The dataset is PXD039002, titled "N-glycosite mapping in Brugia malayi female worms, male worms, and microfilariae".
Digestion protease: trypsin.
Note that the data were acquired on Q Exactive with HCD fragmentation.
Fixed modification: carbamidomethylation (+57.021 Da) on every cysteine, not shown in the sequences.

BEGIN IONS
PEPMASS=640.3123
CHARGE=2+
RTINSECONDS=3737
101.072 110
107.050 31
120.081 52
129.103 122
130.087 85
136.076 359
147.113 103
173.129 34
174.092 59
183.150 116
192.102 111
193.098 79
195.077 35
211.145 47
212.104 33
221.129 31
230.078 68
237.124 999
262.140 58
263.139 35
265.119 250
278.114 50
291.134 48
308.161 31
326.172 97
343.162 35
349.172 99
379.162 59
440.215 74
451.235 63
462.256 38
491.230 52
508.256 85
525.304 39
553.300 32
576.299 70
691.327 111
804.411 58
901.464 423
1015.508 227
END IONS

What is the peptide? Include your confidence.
{"TYNPLDNLSDK": "almost certain, 99%"}

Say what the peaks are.
129.10 y1-H2O, 130.09 y1-NH3, 136.08 immonium Y, 147.11 y1, 183.15 internal-PL-CO, 211.15 internal-PL, 212.10 internal-NP, 230.08 internal-DN, 237.12 a2, 262.14 y2, 265.12 b2, 278.11 internal-YN, 326.17 internal-PLD, 343.16 internal-LDN, 349.17 y3, 379.16 b3, 440.22 internal-NPLD, 451.24 y8++, 462.26 y4, 508.26 y9++, 553.30 internal-PLDNL, 576.30 y5, 691.33 y6, 804.41 y7, 901.46 y8, 1015.51 y9

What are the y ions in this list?
y1, y2, y3, y4, y5, y6, y7, y8 and y9.

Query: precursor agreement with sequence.
That is an error of +0.7 ppm, since the calculated m/z is 640.3119.